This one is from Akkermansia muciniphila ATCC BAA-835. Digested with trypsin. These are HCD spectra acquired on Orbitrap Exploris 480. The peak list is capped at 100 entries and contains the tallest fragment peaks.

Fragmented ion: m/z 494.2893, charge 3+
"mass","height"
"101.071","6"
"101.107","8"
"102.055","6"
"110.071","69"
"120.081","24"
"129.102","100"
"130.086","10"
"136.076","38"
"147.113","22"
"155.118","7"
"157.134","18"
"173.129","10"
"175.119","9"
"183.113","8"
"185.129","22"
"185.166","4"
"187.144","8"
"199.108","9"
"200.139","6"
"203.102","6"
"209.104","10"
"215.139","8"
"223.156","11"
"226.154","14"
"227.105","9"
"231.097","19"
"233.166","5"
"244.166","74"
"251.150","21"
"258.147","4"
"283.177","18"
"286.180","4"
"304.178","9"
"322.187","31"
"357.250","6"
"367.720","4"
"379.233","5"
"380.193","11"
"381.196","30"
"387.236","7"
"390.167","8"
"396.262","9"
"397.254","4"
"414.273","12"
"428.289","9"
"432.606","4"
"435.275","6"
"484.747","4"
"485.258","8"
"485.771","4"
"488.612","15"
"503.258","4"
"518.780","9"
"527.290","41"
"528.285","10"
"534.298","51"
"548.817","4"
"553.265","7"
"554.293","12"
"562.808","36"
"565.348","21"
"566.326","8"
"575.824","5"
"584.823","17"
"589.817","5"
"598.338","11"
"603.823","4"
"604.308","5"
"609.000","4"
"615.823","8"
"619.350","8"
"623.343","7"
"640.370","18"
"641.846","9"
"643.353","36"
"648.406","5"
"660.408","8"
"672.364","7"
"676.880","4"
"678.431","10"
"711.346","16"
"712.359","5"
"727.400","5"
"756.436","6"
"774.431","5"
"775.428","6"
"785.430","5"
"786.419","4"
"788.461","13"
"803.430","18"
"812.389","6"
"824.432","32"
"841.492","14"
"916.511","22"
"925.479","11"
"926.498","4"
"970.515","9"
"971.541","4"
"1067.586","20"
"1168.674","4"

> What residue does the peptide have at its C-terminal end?
Lysine [K].

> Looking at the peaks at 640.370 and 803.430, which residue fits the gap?
Between the peaks lies a gap of 163.060, matching tyrosine (Y), for which the residue mass is 163.063.

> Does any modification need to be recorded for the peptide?
No.

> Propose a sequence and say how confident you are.
KALTPEYIHAIPK [0.99]

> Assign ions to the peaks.
y1 +K	147.113
y2 +P	244.166
y3 +I	357.250
y4 +A	428.289
y5 +H	565.348
y5^2	283.177
y6 +I	678.431
y7 +Y	841.492
y8^2 +E	485.771
y9 +P	1067.586
y9^2	534.298
y10^2 +T	584.823
y12^2 +AL	676.880
b2 +KA	200.139
b4 +LT	414.273
b6 +PE	640.370
b7 +Y	803.430
b8 +I	916.511
b9^2 +H	527.290
b10^2 +A	562.808
b11^2 +I	619.350
y1-H2O	129.102
y1-NH3	130.086
y2-H2O	226.154
b2-NH3	183.113
b4-H2O	396.262
b6-NH3	623.343
b9-NH3^2	518.780
b10-NH3^2	554.293
a1	101.107
precursor-NH3^3	488.612
int. AL-CO	157.134
int. AL	185.129
int. LT-CO	187.144
int. TP	199.108
int. HA	209.104
int. LT	215.139
int. IH-CO	223.156
int. PE	227.105
int. IH	251.150
int. IHA	322.187
int. PEY	390.167
int. IHAI	435.275
int. PEYIHA	711.346
imm. E	102.055
imm. H	110.071
imm. Y	136.076